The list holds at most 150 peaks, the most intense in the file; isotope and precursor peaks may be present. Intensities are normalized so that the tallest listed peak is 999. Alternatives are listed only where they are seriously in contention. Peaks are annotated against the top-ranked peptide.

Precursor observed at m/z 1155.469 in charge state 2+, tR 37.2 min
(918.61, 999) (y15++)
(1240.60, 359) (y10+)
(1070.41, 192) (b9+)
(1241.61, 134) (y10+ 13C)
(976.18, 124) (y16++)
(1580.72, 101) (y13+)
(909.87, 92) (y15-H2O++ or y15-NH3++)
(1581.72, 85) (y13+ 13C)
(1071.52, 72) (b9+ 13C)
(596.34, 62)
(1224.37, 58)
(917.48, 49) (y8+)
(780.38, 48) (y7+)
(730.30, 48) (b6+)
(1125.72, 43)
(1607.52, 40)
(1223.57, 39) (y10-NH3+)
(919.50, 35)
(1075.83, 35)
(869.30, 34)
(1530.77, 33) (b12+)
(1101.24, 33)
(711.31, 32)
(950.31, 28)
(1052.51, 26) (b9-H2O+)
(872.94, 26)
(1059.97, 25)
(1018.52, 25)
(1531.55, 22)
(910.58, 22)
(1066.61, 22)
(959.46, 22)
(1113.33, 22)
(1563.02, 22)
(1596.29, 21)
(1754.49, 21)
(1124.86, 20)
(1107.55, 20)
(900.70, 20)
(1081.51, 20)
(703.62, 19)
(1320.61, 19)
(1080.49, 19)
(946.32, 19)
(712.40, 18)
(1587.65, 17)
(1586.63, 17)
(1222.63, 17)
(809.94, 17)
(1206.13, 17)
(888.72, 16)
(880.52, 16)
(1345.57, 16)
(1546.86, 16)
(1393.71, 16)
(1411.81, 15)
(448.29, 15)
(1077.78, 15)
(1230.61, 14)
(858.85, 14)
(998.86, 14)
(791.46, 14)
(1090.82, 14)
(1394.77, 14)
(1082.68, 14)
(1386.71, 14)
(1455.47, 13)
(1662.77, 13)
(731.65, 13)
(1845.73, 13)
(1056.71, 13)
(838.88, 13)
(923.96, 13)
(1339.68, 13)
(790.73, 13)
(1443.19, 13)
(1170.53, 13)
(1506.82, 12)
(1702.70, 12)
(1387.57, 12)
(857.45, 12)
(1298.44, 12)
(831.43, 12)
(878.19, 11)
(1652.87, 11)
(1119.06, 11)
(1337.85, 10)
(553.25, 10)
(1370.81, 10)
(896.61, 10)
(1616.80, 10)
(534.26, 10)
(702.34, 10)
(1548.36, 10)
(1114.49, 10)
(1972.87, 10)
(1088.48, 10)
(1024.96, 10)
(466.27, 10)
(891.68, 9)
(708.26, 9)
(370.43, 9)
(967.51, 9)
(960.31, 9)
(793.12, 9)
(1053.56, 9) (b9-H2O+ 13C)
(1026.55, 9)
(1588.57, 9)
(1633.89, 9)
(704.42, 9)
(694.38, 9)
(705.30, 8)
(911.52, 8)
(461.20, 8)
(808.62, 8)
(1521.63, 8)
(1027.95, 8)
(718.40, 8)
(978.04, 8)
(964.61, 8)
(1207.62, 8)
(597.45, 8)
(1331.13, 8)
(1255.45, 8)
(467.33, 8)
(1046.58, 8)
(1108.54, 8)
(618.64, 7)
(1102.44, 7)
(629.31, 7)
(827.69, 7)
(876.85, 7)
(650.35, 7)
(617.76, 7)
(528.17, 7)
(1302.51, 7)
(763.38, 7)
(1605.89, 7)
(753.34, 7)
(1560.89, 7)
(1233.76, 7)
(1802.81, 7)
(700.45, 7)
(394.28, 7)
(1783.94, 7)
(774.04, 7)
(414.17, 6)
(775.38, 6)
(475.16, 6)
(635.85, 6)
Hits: {"C(pyrocam)TDDVRPQDC(cam)YHGAGEQYR": 0.70}
Measured neutral mass: 2308.923 Da

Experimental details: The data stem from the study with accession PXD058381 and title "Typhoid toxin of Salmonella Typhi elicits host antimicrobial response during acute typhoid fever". Sample from Homo sapiens. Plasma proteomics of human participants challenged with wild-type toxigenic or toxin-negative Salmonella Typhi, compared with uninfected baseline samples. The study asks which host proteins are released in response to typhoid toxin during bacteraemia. Experimental condition: material: blood plasma, immunodepleted of 14 abundant proteins. Enzyme: trypsin. Data were collected with CID fragmentation on LTQ Orbitrap Elite. The fragment scans are low resolution (about ±0.5 m/z).